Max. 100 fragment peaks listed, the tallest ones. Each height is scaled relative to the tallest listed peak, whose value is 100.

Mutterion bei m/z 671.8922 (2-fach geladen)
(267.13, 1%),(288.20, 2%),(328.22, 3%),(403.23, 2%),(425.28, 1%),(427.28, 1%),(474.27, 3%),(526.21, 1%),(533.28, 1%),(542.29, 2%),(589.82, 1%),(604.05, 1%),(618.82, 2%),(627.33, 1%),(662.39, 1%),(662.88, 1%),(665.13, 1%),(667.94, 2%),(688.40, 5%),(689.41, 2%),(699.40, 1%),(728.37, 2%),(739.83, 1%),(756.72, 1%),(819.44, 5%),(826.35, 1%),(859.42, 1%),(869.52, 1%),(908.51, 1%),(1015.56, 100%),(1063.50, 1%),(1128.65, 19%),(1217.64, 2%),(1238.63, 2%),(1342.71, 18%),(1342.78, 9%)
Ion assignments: 288.20 [y2], 403.23 [y3], 474.27 [y4], 688.40 [y5], 819.44 [y6], 1015.56 [y8], 1128.65 [y9], 328.22 [b3], 425.28 [b4], 869.52 [b7], 662.88 [precursor-H2O 2+], 1342.78 [precursor], 728.37 [int(PVMK[+86.0368]AD)]
Candidates: {"TLLPVMK[+86.0368]ADIR": "90%"}
Modifications: hydroxyisobutyrylation on K7; Calculated monoisotopic mass: 1341.7690 Da; Precursor error: +0.6 ppm; Intensity explained: 77%; Bond coverage: 8 of 10; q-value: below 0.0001; Precursor neutral mass: 1341.770 Da; Residues whose order the peaks leave open: T1-L2, I10-R11

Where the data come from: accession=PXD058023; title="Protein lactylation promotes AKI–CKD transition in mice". Sample species: Mus musculus. Conditions of this sample: material: kidney. The enzyme used for digestion was trypsin. Spectrometer: timsTOF Pro. Fragments with a clear isotope pattern were recalculated as singly charged ions.